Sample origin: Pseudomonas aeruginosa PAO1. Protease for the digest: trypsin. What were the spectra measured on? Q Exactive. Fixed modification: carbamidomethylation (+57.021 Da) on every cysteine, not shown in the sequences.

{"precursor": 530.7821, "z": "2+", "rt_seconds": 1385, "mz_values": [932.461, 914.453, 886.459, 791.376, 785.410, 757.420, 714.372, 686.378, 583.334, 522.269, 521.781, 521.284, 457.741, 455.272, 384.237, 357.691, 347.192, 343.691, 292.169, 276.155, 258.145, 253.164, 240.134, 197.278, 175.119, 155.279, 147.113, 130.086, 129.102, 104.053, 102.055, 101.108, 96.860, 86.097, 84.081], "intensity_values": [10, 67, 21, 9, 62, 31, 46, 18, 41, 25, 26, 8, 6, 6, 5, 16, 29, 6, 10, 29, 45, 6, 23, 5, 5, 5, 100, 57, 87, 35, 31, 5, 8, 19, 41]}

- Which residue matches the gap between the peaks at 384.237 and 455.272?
  Spacing 71.035 -> alanine (A), residue mass 71.037.

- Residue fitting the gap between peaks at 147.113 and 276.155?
  The distance between the peaks is 129.042, which fits the residue mass of glutamate (E), 129.043.

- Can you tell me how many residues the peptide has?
  9 residues.

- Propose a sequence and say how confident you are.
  {"IRNAQMAEK": 0.99}

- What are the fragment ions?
  147.113: y1; 276.155: y2; 347.192: y3; 791.376: y7; 384.237: b3; 455.272: b4; 583.334: b5; 292.169: b5 2+; 714.372: b6; 357.691: b6 2+; 785.410: b7; 914.453: b8; 129.102: y1-H2O; 130.086: y1-NH3; 258.145: y2-H2O; 253.164: b2-NH3; 686.378: a6; 886.459: a8; 521.781: precursor-H2O 2+; 522.269: precursor-NH3 2+; 84.081: K-NH3 immonium; 86.097: L/I immonium; 101.108: K immonium; 102.055: E immonium; 104.053: M immonium

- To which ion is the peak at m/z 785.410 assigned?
  The m/z 785.410 peak is b7, meaning the first 7 residues (IRNAQMA), charge 1+.

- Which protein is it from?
  Small ribosomal subunit protein uS8 (rpsH, Q9HWE9), residues 14 to 22.

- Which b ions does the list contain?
  b3, b4, b5, b6, b7 and b8.